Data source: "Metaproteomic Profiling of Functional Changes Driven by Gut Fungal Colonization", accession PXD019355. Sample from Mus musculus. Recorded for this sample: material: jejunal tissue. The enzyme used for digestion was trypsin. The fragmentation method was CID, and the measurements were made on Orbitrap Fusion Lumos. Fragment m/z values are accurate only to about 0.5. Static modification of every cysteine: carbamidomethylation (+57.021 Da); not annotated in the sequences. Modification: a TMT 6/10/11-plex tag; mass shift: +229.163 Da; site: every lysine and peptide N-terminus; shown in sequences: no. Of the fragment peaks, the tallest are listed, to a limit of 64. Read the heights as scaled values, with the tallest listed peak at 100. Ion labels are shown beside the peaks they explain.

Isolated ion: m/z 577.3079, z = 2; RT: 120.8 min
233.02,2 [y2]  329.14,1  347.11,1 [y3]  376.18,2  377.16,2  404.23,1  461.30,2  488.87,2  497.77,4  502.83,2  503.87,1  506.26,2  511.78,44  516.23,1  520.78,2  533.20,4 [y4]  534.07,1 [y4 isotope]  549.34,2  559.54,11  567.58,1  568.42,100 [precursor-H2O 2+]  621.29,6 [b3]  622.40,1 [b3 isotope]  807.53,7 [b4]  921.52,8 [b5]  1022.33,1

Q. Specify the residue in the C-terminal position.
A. Leucine or isoleucine (L/I).

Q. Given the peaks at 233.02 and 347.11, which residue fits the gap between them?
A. The spacing comes out at 114.09. That corresponds to asparagine (N), residue mass 114.04.

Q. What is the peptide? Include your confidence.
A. DYIWNTL
Probability: 0.98

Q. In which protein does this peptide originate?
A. Citrate synthase, mitochondrial (Cs, Q9CZU6), residues 330 to 336.

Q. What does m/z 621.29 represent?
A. At m/z 621.29 the ion is b3, which denotes the first 3 residues (DYI), charge 1+.

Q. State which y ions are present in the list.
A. y2, y3 and y4.